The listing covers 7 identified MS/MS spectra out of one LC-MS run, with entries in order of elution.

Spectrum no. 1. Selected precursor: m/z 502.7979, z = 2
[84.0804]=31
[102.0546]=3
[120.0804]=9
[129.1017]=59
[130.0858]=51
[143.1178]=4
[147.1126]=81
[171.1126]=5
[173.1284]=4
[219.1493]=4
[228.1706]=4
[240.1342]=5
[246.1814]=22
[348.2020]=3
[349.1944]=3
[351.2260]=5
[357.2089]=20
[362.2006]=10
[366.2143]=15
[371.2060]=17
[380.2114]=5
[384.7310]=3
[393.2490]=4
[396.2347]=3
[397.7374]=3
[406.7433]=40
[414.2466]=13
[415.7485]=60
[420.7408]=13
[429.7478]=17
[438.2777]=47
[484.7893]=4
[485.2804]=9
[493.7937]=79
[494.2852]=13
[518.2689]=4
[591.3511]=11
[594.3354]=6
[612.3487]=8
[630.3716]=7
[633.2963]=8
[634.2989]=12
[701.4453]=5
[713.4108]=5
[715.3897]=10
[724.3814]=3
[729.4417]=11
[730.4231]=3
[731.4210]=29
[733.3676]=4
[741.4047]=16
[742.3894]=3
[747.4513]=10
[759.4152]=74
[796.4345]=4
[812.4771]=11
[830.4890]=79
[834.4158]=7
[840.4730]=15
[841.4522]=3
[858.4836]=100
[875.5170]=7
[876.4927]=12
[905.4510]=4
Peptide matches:
* EKRPTFVK (0.98)
Elemental formula: C46H77N13O12 | Monoisotopic mass: 1003.5815 Da | Mass error: -0.2 ppm | Intensity explained: 74% | Cleavages seen: 6 of 7 | Protein's organism: Toxoplasma gondii
Ions assigned: 147.1126 (y1), 246.1814 (y2), 393.2490 (y3), 591.3511 (y5), 747.4513 (y6), 438.2777 (y7^2), 414.2466 (b3), 612.3487 (b5), 759.4152 (b6), 380.2114 (b6^2), 858.4836 (b7), 429.7478 (b7^2), 129.1017 (y1-H2O), 130.0858 (y1-NH3), 228.1706 (y2-H2O), 729.4417 (y6-H2O), 730.4231 (y6-NH3), 240.1342 (b2-H2O), 396.2347 (b3-H2O), 594.3354 (b5-H2O), 741.4047 (b6-H2O), 742.3894 (b6-NH3), 371.2060 (b6-H2O^2), 840.4730 (b7-H2O), 841.4522 (b7-NH3), 420.7408 (b7-H2O^2), 102.0546 (a1), 731.4210 (a6), 830.4890 (a7), 493.7937 (parent-H2O^2), 494.2852 (parent-NH3^2), 84.0804 (immonium K-NH3), 120.0804 (immonium F)

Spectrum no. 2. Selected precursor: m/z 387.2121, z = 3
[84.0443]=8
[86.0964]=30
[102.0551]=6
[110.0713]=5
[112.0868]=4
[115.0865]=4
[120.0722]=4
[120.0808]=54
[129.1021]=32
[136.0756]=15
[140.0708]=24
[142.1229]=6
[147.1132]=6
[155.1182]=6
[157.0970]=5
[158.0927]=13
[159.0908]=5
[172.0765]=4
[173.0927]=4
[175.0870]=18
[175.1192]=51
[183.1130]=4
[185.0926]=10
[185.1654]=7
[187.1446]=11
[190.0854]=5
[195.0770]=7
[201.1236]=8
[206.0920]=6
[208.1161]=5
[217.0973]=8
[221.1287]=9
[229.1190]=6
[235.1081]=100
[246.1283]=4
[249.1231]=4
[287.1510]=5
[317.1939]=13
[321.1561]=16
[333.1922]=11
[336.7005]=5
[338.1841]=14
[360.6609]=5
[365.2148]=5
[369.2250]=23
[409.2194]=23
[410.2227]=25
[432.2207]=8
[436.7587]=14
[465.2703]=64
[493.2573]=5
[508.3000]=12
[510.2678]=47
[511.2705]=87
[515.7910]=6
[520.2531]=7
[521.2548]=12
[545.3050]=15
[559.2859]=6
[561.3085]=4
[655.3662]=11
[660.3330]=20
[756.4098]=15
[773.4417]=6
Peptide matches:
* ETGVTFRPPR (0.99)
Elemental formula: C51H82N16O15 | Monoisotopic mass: 1158.6146 Da | Mass error: -0.1 ppm | Intensity explained: 30% | Cleavages seen: 7 of 9 | Protein's organism: Toxoplasma gondii
Ions assigned: 175.1192 (y1), 369.2250 (y3), 336.7005 (y5^2), 773.4417 (y6), 436.7587 (y7^2), 465.2703 (y8^2), 515.7910 (y9^2), 493.2573 (b9^2), 158.0927 (y1-NH3), 508.3000 (y4-NH3), 655.3662 (y5-NH3), 756.4098 (y6-NH3), 102.0551 (a1), 84.0443 (immonium E-H2O), 112.0868 (immonium R-NH3), 120.0808 (immonium F)

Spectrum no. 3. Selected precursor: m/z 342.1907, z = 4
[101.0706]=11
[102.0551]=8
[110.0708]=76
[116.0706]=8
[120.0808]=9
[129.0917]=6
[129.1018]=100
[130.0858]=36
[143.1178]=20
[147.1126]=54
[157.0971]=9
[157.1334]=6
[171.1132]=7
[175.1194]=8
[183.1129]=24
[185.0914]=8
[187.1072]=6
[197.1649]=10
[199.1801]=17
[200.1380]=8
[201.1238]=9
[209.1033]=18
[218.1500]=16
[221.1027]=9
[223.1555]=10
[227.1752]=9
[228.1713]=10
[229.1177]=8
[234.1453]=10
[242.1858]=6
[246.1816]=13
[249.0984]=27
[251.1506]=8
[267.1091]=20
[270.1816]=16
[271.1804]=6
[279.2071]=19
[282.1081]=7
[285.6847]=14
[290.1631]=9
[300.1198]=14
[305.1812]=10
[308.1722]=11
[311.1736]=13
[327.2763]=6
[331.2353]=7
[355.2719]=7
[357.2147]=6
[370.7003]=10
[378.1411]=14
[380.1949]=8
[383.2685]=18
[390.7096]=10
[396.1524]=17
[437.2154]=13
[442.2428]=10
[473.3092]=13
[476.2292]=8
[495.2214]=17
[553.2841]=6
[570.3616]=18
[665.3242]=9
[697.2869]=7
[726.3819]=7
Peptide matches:
* IKPSDVEEHIAK (0.90)
Elemental formula: C60H100N16O20 | Monoisotopic mass: 1364.7300 Da | Mass error: +2.7 ppm | Intensity explained: 44% | Cleavages seen: 5 of 11 | Protein's organism: Toxoplasma gondii
Ions assigned: 147.1126 (y1), 218.1500 (y2), 331.2353 (y3), 726.3819 (y6), 242.1858 (b2), 129.1018 (y1-H2O), 130.0858 (y1-NH3), 200.1380 (y2-H2O), 201.1238 (y2-NH3), 290.1631 (y5-H2O^2), 282.1081 (int PSD-H2O), 300.1198 (int PSD), 378.1411 (int EEH-H2O), 380.1949 (int EHI), 396.1524 (int EEH), 495.2214 (int VEEH), 102.0551 (immonium E), 110.0708 (immonium H)

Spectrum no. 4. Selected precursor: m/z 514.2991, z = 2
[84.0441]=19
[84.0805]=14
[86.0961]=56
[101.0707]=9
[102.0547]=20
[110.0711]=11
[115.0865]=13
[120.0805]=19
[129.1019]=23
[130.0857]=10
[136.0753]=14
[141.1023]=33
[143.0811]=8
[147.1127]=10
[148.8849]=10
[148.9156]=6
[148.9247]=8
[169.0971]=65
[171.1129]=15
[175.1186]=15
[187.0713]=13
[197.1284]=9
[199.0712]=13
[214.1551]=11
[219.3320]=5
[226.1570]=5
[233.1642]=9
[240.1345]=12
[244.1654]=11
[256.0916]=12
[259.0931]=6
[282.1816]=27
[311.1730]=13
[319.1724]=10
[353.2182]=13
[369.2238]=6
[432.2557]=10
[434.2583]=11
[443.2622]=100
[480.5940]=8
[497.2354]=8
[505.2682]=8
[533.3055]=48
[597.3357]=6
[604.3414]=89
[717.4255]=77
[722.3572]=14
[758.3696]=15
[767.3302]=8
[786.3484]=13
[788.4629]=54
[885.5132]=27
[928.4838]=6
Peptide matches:
* AAPAIATIGSR (0.99)
Elemental formula: C44H78N14O14 | Monoisotopic mass: 1026.5822 Da | Mass error: +1.4 ppm | Intensity explained: 66% | Cleavages seen: 8 of 10 | Protein's organism: Toxoplasma gondii
Ions assigned: 175.1186 (y1), 319.1724 (y3), 432.2557 (y4), 533.3055 (y5), 604.3414 (y6), 717.4255 (y7), 788.4629 (y8), 885.5132 (y9), 443.2622 (y9^2), 143.0811 (b2), 240.1345 (b3), 311.1730 (b4), 434.2583 (y9-H2O^2), 115.0865 (a2), 141.1023 (int AP-CO), 169.0971 (int AP), 171.1129 (int IG), 282.1816 (int PAI), 353.2182 (int APAI), 86.0961 (immonium L/I)

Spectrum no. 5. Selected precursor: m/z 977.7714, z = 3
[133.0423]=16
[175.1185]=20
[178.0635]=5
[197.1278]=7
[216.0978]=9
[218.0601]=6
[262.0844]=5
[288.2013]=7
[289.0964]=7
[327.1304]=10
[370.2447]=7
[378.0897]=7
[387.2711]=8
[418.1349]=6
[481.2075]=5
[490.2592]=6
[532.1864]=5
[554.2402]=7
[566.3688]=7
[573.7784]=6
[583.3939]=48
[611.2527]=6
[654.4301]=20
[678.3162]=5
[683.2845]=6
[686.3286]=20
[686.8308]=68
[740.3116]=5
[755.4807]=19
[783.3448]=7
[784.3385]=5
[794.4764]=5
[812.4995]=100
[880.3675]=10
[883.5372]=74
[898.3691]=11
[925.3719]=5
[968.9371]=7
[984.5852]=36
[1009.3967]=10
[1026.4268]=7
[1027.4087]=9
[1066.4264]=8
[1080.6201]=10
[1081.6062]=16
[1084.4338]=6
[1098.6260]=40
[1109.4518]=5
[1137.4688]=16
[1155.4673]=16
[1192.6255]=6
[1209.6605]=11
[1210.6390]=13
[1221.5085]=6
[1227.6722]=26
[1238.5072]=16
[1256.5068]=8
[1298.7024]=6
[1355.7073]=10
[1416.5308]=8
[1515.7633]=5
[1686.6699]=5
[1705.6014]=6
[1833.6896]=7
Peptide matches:
* ETGGPGFHDEGATC[Carbamidomethyl]C[Carbamidomethyl]GAENTAGTAPVVLR (0.99)
Elemental formula: C120H187N37O45S2 | Monoisotopic mass: 2930.2923 Da | Mass error: +0.0 ppm | Intensity explained: 79% | Cleavages seen: 20 of 28 | Protein's organism: Toxoplasma gondii
Ions assigned: 175.1185 (y1), 288.2013 (y2), 387.2711 (y3), 583.3939 (y5), 654.4301 (y6), 755.4807 (y7), 812.4995 (y8), 883.5372 (y9), 984.5852 (y10), 1098.6260 (y11), 1227.6722 (y12), 1298.7024 (y13), 1355.7073 (y14), 1515.7633 (y15), 783.3448 (b8), 898.3691 (b9), 1027.4087 (b10), 1084.4338 (b11), 1155.4673 (b12), 1256.5068 (b13), 1416.5308 (b14), 1833.6896 (b18), 370.2447 (y3-NH3), 566.3688 (y5-NH3), 794.4764 (y8-H2O), 1080.6201 (y11-H2O), 1081.6062 (y11-NH3), 1209.6605 (y12-H2O), 1210.6390 (y12-NH3), 327.1304 (b4-H2O), 481.2075 (b6-H2O), 880.3675 (b9-H2O), 1009.3967 (b10-H2O), 1066.4264 (b11-H2O), 1137.4688 (b12-H2O), 1238.5072 (b13-H2O), 197.1278 (int PV), 216.0978 (int NT), 218.0601 (int C[Carbamidomethyl]G), 262.0844 (int TC[Carbamidomethyl]), 289.0964 (int C[Carbamidomethyl]GA), 378.0897 (int C[Carbamidomethyl]C[Carbamidomethyl]G), 554.2402 (int PGFHD), 133.0423 (immonium C(cam))

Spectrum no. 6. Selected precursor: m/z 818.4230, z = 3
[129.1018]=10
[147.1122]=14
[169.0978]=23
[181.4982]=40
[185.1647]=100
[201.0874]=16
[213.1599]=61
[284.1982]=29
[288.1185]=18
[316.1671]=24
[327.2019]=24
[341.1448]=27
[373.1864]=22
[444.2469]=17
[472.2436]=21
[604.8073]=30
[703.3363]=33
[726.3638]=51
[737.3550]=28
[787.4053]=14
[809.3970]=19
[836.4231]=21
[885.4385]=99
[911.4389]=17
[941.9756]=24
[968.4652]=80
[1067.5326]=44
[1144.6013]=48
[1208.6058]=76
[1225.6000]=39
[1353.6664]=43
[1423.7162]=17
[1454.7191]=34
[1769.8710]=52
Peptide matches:
* LVAESALPAFTGASAVGGQPHMVDK (0.99)
Elemental formula: C108H173N29O34S | Monoisotopic mass: 2452.2420 Da | Mass error: +2.1 ppm | Intensity explained: 66% | Cleavages seen: 12 of 24 | Protein's organism: Toxoplasma gondii
Ions assigned: 147.1122 (y1), 726.3638 (y6), 911.4389 (y8), 968.4652 (y9), 1067.5326 (y10), 1225.6000 (y12), 1353.6664 (y14), 1454.7191 (y15), 1769.8710 (y18), 885.4385 (y18^2), 941.9756 (y19^2), 213.1599 (b2), 284.1982 (b3), 129.1018 (y1-H2O), 836.4231 (y7-H2O), 185.1647 (a2), 169.0978 (int PA), 201.0874 (int AE), 288.1185 (int AES), 316.1671 (int PAF)

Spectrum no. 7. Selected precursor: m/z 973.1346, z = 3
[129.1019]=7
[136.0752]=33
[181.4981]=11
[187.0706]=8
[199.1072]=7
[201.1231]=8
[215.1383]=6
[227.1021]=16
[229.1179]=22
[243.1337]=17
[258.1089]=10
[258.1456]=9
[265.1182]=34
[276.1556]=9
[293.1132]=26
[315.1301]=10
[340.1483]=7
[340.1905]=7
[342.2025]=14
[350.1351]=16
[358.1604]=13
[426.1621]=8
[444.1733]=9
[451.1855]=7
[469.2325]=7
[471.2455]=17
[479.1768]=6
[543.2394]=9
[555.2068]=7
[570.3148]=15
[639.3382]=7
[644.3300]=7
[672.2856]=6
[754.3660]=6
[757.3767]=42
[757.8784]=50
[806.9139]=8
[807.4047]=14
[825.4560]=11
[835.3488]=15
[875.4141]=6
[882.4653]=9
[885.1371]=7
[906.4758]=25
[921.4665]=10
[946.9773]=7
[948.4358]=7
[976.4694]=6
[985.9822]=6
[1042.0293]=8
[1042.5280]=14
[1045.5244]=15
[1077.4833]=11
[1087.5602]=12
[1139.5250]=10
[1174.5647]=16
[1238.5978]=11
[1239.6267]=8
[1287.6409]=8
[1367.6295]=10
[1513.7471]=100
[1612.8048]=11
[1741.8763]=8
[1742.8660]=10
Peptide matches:
* YEGEQEVIEVEVPEIEYKDTYVEK (0.99)
Elemental formula: C131H197N27O48 | Monoisotopic mass: 2916.3804 Da | Mass error: +0.5 ppm | Intensity explained: 77% | Cleavages seen: 16 of 23 | Protein's organism: Toxoplasma gondii
Ions assigned: 276.1556 (y2), 639.3382 (y5), 754.3660 (y6), 882.4653 (y7), 1045.5244 (y8), 1174.5647 (y9), 1287.6409 (y10), 644.3300 (y10^2), 1513.7471 (y12), 757.3767 (y12^2), 1612.8048 (y13), 806.9139 (y13^2), 1741.8763 (y14), 1042.0293 (y17^2), 293.1132 (b2), 350.1351 (b3), 479.1768 (b4), 835.3488 (b7), 948.4358 (b8), 1077.4833 (b9), 129.1019 (y1-H2O), 258.1456 (y2-H2O), 976.4694 (y16-H2O^2), 265.1182 (a2), 451.1855 (a4), 187.0706 (int EG), 199.1072 (int PE-CO), 201.1231 (int EV-CO), 215.1383 (int IE-CO), 227.1021 (int PE), 229.1179 (int EV), 243.1337 (int IE), 258.1089 (int EQ), 315.1301 (int GEQ), 340.1905 (int PEI), 342.2025 (int EVI), 358.1604 (int EVE), 444.1733 (int EGEQ), 469.2325 (int PEIE), 471.2455 (int EVIE), 136.0752 (immonium Y), 757.8784 (y12^2+i), 1042.5280 (y17^2+i), 1742.8660 (y14+i)

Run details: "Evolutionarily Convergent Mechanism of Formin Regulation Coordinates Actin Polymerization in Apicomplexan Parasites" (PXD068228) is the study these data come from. Sample organism: Toxoplasma gondii ME49. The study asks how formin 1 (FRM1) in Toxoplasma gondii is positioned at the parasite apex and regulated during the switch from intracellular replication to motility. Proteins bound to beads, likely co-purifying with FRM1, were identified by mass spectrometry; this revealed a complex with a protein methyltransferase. Sample details: strain: ME49; extract: in-gel tryptic digest. The peptides come from proteins digested with trypsin. Source instrument: Orbitrap Eclipse.